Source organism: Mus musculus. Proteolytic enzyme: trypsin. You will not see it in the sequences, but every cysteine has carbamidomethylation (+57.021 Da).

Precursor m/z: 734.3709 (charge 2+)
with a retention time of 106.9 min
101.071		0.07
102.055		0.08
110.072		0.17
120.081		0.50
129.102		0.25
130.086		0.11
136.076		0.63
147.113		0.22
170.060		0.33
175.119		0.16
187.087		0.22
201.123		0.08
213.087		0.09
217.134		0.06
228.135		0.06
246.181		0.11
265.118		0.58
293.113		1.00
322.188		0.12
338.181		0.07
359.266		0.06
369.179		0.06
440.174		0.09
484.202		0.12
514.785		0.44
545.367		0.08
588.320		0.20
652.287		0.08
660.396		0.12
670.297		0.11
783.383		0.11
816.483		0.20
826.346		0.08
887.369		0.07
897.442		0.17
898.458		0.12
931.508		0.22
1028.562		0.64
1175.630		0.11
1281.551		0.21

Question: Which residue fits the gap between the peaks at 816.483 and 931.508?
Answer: Observed 115.025, residue mass 115.027, matched to aspartate (D).

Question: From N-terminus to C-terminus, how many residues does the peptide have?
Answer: 13 amino acid residues.

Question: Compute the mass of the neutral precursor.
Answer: It comes to 1466.727 Da, via (m/z − 1.00728) × 2.

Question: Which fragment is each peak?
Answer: 147.113 [y1 +K]; 246.181 [y2 +V]; 359.266 [y3 +I]; 545.367 [y5 +SV]; 660.396 [y6 +D]; 816.483 [y8 +GV]; 931.508 [y9 +D]; 1028.562 [y10 +P]; 514.785 [y10(2+)]; 1175.630 [y11 +F]; 588.320 [y11(2+)]; 293.113 [b2 +YE]; 129.102 [y1-18]; 130.086 [y1-17]; 322.188 [y6-17(2+)]; 265.118 [a2]; 213.087 [int. PD]; 369.179 [int. PDGV]; 484.202 [int. PDGVD]; 102.055 [imm(E)]; 120.081 [imm(F)]; 136.076 [imm(Y)]

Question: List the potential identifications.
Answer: YEFPDGVDSVIVK, probability 99%

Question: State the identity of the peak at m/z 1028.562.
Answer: m/z 1028.562, ion y10, the last 10 residues (PDGVDSVIVK), charge 1+.

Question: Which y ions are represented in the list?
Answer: y1, y2, y3, y5, y6, y8, y9, y10 and y11.

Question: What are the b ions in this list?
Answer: b2.

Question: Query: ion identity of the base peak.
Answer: m/z: 293.113 | Ion: b2 | Description: the first 2 residues (YE), charge 1+